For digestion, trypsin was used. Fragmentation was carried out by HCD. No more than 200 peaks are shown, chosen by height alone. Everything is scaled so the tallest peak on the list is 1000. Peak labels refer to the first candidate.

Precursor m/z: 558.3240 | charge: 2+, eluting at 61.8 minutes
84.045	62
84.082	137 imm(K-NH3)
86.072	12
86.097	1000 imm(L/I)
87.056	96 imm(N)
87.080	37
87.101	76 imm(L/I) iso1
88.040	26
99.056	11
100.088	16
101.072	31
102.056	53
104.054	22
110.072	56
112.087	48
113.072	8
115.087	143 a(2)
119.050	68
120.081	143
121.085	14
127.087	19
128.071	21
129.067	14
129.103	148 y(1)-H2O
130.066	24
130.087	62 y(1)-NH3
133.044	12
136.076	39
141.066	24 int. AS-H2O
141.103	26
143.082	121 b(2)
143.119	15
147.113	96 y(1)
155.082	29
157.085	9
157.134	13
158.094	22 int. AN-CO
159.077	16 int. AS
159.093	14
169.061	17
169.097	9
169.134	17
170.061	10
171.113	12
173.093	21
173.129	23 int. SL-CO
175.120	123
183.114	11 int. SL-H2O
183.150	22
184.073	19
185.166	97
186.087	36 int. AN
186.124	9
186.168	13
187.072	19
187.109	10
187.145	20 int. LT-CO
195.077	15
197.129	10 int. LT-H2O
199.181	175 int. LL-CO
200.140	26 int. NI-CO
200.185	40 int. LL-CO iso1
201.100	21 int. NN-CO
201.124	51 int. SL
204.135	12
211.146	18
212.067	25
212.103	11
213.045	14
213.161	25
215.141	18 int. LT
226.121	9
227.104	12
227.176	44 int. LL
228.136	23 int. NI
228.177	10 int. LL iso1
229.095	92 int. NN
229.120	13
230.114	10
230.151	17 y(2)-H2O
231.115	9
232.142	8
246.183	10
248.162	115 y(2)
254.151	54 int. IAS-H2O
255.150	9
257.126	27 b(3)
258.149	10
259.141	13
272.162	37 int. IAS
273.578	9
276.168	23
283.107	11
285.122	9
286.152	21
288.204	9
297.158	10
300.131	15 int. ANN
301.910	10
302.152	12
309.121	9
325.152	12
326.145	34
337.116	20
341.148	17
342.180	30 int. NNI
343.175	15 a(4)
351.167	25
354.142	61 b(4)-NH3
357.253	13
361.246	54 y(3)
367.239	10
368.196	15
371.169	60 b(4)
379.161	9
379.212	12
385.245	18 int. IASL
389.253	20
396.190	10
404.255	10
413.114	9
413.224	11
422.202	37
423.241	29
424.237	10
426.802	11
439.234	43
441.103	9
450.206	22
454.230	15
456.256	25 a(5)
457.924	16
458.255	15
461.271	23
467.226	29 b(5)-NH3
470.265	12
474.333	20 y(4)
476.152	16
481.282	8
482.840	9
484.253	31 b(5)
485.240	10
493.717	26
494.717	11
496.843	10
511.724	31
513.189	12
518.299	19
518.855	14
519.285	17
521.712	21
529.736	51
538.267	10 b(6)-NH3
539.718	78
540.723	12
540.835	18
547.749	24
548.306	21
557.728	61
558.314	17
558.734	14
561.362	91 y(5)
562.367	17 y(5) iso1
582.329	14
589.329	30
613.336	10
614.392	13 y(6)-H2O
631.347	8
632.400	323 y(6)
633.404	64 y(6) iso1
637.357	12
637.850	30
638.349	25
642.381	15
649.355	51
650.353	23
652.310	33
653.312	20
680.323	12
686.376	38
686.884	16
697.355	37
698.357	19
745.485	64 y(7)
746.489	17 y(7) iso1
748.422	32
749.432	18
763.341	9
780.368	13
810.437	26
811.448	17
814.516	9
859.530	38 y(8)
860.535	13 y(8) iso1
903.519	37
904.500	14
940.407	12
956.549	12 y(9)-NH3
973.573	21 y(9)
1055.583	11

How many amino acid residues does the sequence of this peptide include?
The peptide is 11 residues long.

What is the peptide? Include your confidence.
AANNIASLLTK
Chance of being right: 99%

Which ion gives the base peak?
At m/z 86.097 the ion is imm(L/I), which denotes the immonium ion of leucine or isoleucine.

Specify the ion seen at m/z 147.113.
Identity of m/z 147.113: y(1) - the last residue (K), charge 1+.